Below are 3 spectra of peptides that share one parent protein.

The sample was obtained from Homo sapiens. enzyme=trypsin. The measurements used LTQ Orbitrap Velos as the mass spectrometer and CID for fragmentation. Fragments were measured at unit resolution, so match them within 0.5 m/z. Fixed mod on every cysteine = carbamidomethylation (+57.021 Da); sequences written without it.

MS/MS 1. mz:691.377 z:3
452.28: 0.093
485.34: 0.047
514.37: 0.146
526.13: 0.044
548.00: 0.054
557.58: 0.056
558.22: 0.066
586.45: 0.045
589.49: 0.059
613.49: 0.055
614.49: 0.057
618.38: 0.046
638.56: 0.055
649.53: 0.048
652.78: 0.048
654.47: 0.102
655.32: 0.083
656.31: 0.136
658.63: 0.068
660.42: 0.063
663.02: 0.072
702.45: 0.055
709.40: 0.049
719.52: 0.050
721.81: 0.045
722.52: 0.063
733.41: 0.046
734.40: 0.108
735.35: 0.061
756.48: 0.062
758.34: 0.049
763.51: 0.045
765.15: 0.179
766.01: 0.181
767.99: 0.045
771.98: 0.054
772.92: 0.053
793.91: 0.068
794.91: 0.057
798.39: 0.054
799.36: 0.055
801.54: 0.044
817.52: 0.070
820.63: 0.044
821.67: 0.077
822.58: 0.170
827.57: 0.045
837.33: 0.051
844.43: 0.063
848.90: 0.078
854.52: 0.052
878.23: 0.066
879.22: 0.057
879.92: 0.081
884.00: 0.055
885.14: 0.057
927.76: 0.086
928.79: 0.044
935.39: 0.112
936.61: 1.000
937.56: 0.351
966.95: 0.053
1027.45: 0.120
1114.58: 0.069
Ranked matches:
  TVNDLSSQLSPLDLHPSLK[Label:13C(6)15N(2)]: 0.99
Ions assigned:
- 452.28: y4
- 514.37: y9++ or b10-H2O++
- 702.45: y6
- 765.15: y14++
- 817.52: y7
- 879.92: y16++
- 936.61: y17++
- 1027.45: y9 or b10-H2O
- 1114.58: y10

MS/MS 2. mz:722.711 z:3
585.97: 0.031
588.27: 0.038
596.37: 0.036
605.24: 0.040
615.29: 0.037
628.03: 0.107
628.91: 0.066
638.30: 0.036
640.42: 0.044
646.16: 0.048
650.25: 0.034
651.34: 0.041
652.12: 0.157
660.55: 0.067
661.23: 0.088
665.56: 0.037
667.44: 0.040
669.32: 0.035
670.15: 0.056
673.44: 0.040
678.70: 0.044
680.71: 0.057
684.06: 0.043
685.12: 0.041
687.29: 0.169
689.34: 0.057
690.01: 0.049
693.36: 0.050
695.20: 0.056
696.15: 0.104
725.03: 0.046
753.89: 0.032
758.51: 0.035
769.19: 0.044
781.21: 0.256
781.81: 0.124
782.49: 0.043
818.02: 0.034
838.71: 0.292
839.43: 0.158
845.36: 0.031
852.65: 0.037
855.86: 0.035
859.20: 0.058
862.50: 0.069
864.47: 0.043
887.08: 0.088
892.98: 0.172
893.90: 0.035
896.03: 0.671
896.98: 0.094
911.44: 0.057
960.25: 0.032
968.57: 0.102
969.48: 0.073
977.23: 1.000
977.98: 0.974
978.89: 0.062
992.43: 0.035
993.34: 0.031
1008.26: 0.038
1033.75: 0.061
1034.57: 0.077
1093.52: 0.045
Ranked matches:
  VLYNDLGAQVTEGK[Label:13C(6)15N(2)]QDLER[Label:13C(6)15N(4)]: 0.99
Ions assigned:
- 605.24: b5
- 661.23: y11++
- 696.15: y12++
- 781.21: y14++
- 838.71: y15++
- 887.08: y16-H2O++
- 896.03: y16++
- 968.57: y17-H2O++
- 977.23: y17++
- 992.43: y8
- 1093.52: y9

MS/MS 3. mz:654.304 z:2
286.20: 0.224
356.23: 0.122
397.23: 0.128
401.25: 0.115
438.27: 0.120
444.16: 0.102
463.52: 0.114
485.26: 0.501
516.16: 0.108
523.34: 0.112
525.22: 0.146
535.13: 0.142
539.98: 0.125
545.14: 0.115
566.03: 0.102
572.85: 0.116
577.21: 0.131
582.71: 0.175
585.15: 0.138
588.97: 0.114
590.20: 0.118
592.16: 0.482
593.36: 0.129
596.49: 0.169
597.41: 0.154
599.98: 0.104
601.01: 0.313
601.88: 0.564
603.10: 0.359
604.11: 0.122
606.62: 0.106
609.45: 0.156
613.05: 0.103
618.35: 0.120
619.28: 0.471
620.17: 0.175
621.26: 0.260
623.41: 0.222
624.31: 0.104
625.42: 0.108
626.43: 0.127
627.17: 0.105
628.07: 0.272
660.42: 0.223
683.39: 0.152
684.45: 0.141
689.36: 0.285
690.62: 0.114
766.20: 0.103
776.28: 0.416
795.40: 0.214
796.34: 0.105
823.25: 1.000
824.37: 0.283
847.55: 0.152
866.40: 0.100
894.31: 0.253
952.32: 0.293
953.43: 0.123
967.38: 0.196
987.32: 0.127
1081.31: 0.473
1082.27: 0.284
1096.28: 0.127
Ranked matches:
  LLEEYGSDDTR[Label:13C(6)15N(4)]: 0.99
Ions assigned:
- 286.20: y2
- 356.23: b3
- 401.25: y3
- 485.26: b4
- 516.16: y4
- 660.42: y6
- 823.25: y7
- 824.37: y7 M+1
- 952.32: y8
- 953.43: y8 M+1
- 1081.31: y9
- 1082.27: y9 M+1

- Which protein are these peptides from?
  Utrophin (UTRN, P46939).